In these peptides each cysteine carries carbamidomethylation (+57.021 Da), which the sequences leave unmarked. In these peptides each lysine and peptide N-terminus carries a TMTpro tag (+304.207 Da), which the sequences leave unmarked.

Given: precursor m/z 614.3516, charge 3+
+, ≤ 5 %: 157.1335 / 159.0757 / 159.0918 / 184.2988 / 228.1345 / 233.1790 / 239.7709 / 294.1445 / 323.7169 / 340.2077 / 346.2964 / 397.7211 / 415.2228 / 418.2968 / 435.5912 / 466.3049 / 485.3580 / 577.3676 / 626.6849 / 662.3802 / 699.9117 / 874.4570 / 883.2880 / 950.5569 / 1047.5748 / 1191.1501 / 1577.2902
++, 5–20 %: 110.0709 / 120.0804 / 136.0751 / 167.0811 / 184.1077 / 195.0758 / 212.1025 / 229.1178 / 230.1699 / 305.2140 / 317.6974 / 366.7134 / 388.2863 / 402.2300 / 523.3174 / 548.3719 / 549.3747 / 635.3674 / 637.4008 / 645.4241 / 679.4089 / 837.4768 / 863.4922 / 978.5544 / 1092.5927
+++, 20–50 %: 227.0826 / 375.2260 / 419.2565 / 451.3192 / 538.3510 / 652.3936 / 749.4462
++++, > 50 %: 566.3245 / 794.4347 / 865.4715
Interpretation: NFLDALNPNSK
Probability correct: 99%
Modified residues: only the fixed ones
Error: -0.6 ppm
Bonds covered: 10 of 10
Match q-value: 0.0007
Measured neutral mass: 1840.033 Da
Order not fixed by the main ion series: none
Annotated peaks: 451.3192 y1, 538.3510 y2, 652.3936 y3, 749.4462 y4, 375.2260 y4^2, 863.4922 y5, 419.2565 b1, 566.3245 b2, 679.4089 b3, 794.4347 b4, 865.4715 b5, 978.5544 b6, 1092.5927 b7, 635.3674 y3-NH3, 317.6974 y3-H2O^2, 366.7134 y4-NH3^2, 662.3802 b3-NH3, 837.4768 a5, 950.5569 a6, 184.1077 internal NP-CO, 212.1025 internal NP, 228.1345 internal LN, 229.1178 internal LD, 120.0804 immonium F, 305.2140 whole tag

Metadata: Cleavage enzyme: trypsin. Instrument used: Orbitrap Exploris 480. Fragment peaks have been charge-reduced to 1+ wherever their charge could be determined.